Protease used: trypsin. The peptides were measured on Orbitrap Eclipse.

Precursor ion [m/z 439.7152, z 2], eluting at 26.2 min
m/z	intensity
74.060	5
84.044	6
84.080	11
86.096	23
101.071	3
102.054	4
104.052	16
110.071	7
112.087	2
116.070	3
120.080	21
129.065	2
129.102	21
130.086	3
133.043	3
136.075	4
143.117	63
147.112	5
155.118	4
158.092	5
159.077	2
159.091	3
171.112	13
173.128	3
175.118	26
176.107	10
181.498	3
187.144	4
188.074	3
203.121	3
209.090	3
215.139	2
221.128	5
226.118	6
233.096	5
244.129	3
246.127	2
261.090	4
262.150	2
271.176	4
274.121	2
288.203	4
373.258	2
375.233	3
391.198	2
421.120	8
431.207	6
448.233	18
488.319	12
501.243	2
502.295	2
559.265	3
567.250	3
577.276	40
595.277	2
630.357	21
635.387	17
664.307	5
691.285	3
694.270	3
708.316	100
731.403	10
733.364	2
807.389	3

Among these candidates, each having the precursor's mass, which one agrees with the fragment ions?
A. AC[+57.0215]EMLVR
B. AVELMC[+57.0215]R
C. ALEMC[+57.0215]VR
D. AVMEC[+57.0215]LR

Option D. The counts of b and y ions that match are 2 for A, 4 for B, 2 for C and 7 for D.

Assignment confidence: 99%
Assignments: 84.044 is immonium E-H2O; 86.096 is immonium L/I; 102.054 is immonium E; 104.052 is immonium M; 112.087 is immonium R-NH3; 133.043 is immonium C(cam); 143.117 is a2; 158.092 is y1-NH3; 171.112 is b2; 175.118 is y1; 233.096 is int(ME-CO); 246.127 is int(C[+57.0215]L-CO); 261.090 is int(ME); 271.176 is y2-NH3; 274.121 is int(C[+57.0215]L); 288.203 is y2; 421.120 is int(MEC[+57.0215]); 448.233 is y3; 559.265 is y4-H2O; 577.276 is y4; 691.285 is y5-NH3; 708.316 is y5; 807.389 is y6